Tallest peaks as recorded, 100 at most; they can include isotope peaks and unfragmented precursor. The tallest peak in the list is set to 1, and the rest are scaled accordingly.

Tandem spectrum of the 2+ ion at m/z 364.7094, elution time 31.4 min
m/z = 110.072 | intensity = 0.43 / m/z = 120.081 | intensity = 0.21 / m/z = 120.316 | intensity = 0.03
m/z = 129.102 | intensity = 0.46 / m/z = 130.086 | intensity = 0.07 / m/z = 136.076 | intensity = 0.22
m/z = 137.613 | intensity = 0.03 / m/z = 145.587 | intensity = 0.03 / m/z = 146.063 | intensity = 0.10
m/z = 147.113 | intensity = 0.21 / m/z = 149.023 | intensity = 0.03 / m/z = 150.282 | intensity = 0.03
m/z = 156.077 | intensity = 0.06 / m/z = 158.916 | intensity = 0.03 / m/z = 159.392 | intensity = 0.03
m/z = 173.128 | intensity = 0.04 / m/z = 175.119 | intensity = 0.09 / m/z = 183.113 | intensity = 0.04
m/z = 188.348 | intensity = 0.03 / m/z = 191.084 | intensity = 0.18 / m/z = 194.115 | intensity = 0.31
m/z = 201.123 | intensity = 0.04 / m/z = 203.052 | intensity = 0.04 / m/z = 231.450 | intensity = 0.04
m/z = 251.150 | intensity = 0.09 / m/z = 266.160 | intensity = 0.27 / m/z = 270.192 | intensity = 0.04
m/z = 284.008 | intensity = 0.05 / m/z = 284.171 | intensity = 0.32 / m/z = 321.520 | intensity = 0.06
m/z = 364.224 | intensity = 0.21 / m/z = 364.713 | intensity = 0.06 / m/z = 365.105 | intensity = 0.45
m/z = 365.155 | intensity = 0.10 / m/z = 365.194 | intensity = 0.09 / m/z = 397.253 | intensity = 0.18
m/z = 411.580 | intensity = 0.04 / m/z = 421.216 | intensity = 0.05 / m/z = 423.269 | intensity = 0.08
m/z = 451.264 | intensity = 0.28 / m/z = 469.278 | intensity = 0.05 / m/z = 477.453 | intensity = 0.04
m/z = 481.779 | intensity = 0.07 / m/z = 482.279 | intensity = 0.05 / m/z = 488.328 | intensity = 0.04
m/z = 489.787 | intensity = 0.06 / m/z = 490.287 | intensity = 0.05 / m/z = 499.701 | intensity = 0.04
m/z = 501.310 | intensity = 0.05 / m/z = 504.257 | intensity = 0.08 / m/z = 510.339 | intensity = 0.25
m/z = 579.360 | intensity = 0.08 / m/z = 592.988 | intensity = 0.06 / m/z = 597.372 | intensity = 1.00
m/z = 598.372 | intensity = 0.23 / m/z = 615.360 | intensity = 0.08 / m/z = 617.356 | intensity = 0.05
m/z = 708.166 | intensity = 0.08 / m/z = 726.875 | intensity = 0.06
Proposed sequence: MSLLHK - very high, 99%
Modifications: none
Calculated monoisotopic mass: 727.4051 Da
Intensity explained: 55%
Residues the ladder does not order: none
Interpreted peaks: 110.072 = immonium H; 129.102 = y1-H2O+; 130.086 = y1-NH3+; 147.113 = y1+; 173.128 = int SL-CO; 183.113 = int SL-H2O; 191.084 = a2+; 201.123 = int SL; 251.150 = int LH; 266.160 = y2-H2O+; 284.171 = y2+; 397.253 = y3+; 451.264 = int SLLH; 510.339 = y4+; 579.360 = y5-H2O+; 597.372 = y5+; 598.372 = y5+ isotope

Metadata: The sample under study is from Homo sapiens. Protease used: trypsin. Fragmentation type: HCD.